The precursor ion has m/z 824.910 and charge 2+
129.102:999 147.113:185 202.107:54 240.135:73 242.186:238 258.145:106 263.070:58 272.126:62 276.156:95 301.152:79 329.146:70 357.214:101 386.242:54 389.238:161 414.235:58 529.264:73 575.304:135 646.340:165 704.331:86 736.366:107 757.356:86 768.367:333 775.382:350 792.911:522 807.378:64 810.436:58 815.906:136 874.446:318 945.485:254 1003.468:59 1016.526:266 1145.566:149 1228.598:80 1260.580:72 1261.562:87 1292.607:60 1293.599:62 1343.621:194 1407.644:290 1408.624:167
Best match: LKDM[+15.9949]EAAVEAGELEK, 0.99
Mods: oxidation on M4
Chemical formula: C69H117N17O27S
Theoretical neutral mass: 1647.8026 Da
Explained intensity: 78%
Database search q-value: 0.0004
From protein: Small ribosomal subunit protein uS2 (rpsB, Q2SWZ8)
Taxon: Burkholderia thailandensis
Neutral mass: 1647.805 Da
Order not shown by the fragments: A7-V8, G11-E12
What each peak is: 129.102 y(1)-H2O, 147.113 y(1), 242.186 b(2), 258.145 y(2)-H2O, 263.070 int(DM[+15.9949]), 272.126 int(EAA), 276.156 y(2), 357.214 b(3), 389.238 y(3), 575.304 y(5), 646.340 y(6), 704.331 b(6), 736.366 y(14)-CH4SO++, 757.356 b(7)-H2O, 768.367 y(14)++, 775.382 y(7), 792.911 precursor-CH4SO++, 810.436 b(8)-CH4SO, 815.906 precursor-H2O++, 945.485 y(9), 1003.468 b(9), 1016.526 y(10), 1145.566 y(11), 1260.580 b(12), 1292.607 y(12), 1407.644 y(13)

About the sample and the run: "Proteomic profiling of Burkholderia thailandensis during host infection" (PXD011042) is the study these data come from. Species listed for the study: Homo sapiens and Burkholderia thailandensis. Sample conditions: extract: total lysate (input); fraction: gel band 10. Protease used: trypsin. Acquired on Q Exactive.